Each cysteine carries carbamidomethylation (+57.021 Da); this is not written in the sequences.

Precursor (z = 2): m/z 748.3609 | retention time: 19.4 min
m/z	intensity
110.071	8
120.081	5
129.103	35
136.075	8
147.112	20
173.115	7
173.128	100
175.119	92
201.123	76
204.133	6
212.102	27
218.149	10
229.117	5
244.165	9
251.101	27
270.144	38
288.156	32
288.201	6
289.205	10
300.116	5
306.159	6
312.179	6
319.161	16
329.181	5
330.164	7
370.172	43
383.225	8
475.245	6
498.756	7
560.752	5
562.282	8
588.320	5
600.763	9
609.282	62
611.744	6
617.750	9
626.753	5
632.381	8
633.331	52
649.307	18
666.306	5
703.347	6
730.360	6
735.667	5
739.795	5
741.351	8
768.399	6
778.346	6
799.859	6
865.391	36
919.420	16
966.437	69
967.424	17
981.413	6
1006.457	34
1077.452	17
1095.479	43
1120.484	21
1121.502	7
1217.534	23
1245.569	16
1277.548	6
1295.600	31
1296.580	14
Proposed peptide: SLSLETSESSQEAK
Conf.: near certain, 99%
PTMs: none
Precursor error: +1.5 ppm
Backbone bonds with an ion: 11 of 13
Species: Homo sapiens
Observed mass: 1494.707 Da
Residues the ladder does not order: S1-L2, Q11-E12
Peak labels: 129.103 [y1-18], 147.112 [y1], 173.128 [a2], 201.123 [b2], 218.149 [y2], 270.144 [b3-18], 288.156 [b3], 329.181 [y3-18], 330.164 [y3-17], 383.225 [b4-18], 475.245 [y4], 562.282 [y5], 649.307 [y6], 778.346 [y7], 865.391 [y8], 966.437 [y9], 1077.452 [y10-18], 1095.479 [y10], 1295.600 [y12]

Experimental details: Taxon: Homo sapiens. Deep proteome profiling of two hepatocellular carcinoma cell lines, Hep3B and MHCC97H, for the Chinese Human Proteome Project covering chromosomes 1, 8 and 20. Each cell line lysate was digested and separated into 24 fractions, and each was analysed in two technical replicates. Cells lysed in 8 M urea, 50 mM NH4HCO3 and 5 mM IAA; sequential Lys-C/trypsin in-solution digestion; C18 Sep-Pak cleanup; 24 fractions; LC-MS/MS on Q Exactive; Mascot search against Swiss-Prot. The sample: run type: fraction series; strain: Hep3B; material: cells; health: hepatocellular carcinoma; method: Q Exactive, data-dependent LC-MS/MS; fraction: fraction 17. Fragmentation | HCD.